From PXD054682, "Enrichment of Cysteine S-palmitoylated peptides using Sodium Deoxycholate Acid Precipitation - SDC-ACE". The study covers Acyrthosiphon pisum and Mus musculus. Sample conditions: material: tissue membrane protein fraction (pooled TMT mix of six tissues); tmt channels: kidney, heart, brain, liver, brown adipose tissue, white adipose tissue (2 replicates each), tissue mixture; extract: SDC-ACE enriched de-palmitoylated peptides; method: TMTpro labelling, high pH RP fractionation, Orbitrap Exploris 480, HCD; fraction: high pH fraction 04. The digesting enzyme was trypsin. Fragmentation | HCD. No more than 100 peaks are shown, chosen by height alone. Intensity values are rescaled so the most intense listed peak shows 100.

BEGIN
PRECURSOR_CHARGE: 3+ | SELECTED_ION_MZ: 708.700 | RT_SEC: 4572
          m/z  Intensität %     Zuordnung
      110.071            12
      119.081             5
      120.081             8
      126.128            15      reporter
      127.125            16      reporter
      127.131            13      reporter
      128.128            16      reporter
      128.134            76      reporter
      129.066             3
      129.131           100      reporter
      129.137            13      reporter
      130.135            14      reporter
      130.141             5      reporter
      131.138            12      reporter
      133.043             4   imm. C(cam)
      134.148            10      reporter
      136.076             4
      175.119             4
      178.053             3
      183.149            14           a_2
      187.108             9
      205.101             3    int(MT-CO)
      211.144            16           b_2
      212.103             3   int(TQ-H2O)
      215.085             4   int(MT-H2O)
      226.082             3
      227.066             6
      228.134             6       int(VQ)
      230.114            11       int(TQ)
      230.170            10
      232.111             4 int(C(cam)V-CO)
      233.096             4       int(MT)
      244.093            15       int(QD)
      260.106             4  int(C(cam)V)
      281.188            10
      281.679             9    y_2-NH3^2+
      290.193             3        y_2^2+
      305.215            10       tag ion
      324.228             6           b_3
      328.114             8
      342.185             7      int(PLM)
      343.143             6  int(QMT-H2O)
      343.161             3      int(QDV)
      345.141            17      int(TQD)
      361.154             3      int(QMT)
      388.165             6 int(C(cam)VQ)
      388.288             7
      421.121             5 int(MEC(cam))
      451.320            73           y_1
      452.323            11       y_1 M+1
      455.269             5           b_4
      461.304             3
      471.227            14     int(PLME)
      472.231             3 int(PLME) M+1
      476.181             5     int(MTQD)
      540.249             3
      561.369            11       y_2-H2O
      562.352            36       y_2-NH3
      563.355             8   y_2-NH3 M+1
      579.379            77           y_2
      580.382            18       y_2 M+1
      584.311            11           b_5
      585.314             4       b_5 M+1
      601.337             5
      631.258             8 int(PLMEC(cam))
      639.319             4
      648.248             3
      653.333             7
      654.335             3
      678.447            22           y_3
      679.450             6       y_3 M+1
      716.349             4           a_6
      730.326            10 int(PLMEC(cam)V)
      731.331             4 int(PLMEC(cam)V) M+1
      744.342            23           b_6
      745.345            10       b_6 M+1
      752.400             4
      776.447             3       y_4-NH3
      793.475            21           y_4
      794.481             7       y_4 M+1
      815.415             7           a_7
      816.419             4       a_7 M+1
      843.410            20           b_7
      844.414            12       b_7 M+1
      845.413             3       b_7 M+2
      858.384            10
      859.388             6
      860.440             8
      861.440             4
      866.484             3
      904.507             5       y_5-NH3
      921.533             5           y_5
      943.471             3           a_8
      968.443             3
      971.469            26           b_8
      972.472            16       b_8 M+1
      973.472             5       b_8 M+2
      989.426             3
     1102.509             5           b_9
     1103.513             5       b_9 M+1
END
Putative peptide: LPLMEC(cam)VQMTQDVQK(tmtpro), probability 99%
Monoisotopic mass: 2123.0750 Da
Protein: ATP-dependent 6-phosphofructokinase, platelet type (Pfkp, Q9WUA3)
Position in protein: 354-368
Order not shown by the fragments: L1-P2